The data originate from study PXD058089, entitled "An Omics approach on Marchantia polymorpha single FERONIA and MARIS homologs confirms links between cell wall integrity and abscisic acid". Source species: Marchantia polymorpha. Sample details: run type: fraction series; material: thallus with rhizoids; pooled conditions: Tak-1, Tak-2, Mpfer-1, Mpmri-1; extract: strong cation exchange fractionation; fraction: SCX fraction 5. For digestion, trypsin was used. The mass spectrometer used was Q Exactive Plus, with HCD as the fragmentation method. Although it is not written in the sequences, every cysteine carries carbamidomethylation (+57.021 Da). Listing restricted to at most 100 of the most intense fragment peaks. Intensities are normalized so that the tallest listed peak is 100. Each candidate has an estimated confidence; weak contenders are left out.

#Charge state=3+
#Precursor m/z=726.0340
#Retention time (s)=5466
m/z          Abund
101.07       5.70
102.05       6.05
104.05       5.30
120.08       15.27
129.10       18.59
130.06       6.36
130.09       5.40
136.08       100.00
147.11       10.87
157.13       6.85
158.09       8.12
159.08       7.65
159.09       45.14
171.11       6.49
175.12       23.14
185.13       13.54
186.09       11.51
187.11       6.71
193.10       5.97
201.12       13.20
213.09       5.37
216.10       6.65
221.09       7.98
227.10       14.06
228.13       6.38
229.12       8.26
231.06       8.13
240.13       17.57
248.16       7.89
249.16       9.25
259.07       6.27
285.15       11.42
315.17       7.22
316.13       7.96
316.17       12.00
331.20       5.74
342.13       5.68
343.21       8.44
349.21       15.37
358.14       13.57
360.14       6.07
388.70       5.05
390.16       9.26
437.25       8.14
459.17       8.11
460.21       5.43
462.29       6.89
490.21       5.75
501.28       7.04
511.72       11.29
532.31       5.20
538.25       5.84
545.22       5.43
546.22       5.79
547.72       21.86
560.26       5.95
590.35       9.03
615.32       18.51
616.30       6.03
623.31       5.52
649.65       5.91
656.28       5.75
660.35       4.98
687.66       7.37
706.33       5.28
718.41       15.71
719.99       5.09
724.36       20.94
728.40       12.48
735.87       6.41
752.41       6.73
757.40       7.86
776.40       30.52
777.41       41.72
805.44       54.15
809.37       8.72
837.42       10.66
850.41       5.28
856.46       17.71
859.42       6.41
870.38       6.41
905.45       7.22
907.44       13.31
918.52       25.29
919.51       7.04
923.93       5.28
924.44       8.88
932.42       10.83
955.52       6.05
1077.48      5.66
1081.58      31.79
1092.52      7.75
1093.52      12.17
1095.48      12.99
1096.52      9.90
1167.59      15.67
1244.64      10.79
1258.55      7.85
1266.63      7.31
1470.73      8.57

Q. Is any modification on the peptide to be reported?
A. No, there is none to report.

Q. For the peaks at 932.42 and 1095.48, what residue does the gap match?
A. The gap equals 163.06 and corresponds to tyrosine (Y), which has a residue mass of 163.06.

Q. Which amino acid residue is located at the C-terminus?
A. Lysine, i.e. K.

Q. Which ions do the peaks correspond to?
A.
147.11  y1 +K
248.16  y2 +T
349.21  y3 +T
462.29  y4 +L
590.35  y5 +Q
718.41  y6 +Q
805.44  y7 +S
918.52  y8 +I
1081.58  y9 +Y
1244.64  y10 +Y
1470.73  y12 +PE
735.87  y12²⁺
159.08  b2 +GT
315.17  b4 +VG
706.33  b7 +YLD
932.42  b9 +PE
1095.48  b10 +Y
1258.55  b11 +Y
129.10  y1-H2O
130.09  y1-NH3
331.20  y3-H2O
240.13  b3-H2O
460.21  b5-H2O
1077.48  b10-H2O
342.13  int. DPE
390.16  int. PEY
101.07  imm Q
102.05  imm E
136.08  imm Y

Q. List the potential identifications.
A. GTVGYLDPEYYISQQLTTK
Reliability: 0.99

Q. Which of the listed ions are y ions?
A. y1, y2, y3, y4, y5, y6, y7, y8, y9, y10 and y12.

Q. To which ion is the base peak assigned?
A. m/z 136.08 corresponds to imm Y, i.e. the immonium ion of tyrosine.

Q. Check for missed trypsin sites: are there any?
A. No missed sites.

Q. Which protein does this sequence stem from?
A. Protein kinase domain-containing protein (AXG93_773s1210, A0A176WBX1), residues 772 to 790; it is shared, with other genes numbering 1.